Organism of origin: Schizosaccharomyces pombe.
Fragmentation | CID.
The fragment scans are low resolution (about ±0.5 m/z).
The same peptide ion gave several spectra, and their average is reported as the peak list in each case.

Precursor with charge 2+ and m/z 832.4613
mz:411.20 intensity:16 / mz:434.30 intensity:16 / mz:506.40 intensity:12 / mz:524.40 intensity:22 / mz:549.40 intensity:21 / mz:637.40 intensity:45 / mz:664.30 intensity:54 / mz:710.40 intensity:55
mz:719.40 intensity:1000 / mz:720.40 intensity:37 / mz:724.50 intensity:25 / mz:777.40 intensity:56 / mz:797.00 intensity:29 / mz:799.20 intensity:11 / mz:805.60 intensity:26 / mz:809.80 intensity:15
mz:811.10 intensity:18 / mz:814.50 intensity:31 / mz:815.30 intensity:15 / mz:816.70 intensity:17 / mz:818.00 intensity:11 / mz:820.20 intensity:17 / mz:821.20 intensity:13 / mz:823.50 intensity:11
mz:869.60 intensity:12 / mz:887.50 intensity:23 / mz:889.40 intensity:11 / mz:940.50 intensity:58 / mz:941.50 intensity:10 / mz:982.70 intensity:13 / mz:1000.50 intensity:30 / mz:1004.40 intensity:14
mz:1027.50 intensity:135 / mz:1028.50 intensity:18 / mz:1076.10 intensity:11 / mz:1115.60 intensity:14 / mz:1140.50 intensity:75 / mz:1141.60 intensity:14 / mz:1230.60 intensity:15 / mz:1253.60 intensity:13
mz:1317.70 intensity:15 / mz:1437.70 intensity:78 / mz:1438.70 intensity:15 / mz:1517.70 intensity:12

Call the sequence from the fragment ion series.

The uncharged mass of the precursor at m/z 832.4613 (2+) is 1662.908 Da.

y series, read from the C-terminus, beginning at water plus a proton (19.018):
y ion 434.30: +415.28 = an open gap
y ion 549.40: +115.10 = D
y ion 664.30: +114.90 = D
y ion 777.40: +113.10 = L/I
y ion 940.50: +163.10 = Y
y ion 1027.50: +87.00 = S
y ion 1140.50: +113.00 = L/I
y ion 1437.70: +297.20 = an open gap
Last y ion to whole peptide (MH+): 226.22 = a mass that would fit E + P, or L/I + L/I

The b series goes from the N-terminus, and its starting value is a proton (1.007):
b ion 524.40: +523.39 = an open gap
b ion 637.40: +113.00 = L/I
b ion 724.50: +87.10 = S
b ion 887.50: +163.00 = Y
b ion 1000.50: +113.00 = L/I
b ion 1115.60: +115.10 = D
b ion 1317.70: +202.10 = a mass that would fit A + M, or C + V, or D + S, or T + T
The gap from the last b ion to the whole peptide (MH+, less water) is 328.20, which corresponds to an open gap

Between the cleavages of b 1317.70 and y 434.30, by the precursor mass: 87.08 = S

From these steps alone: <226.22><297.20>LSYLDDS<328.20>. I and L are not distinguished.

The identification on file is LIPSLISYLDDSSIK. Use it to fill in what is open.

LI accounts for the 226.22 gap (calc. 226.168).
PSL accounts for the 297.20 gap (calc. 297.169).
SIK accounts for the 328.20 gap (calc. 328.211).
The whole peptide comes to 1662.908 Da, against 1662.908 measured.

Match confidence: 99%
Assigned peaks:
y4: 434.30
b5: 524.40
y5: 549.40
b6: 637.40
y6: 664.30
y13-H2O^2: 710.40
y13^2: 719.40
b7: 724.50
y7: 777.40
b8: 887.50
y8: 940.50
y8 13C: 941.50
b9: 1000.50
y9: 1027.50
y9 13C: 1028.50
b10: 1115.60
y10: 1140.50
y10 13C: 1141.60
b12: 1317.70
y13: 1437.70
y13 13C: 1438.70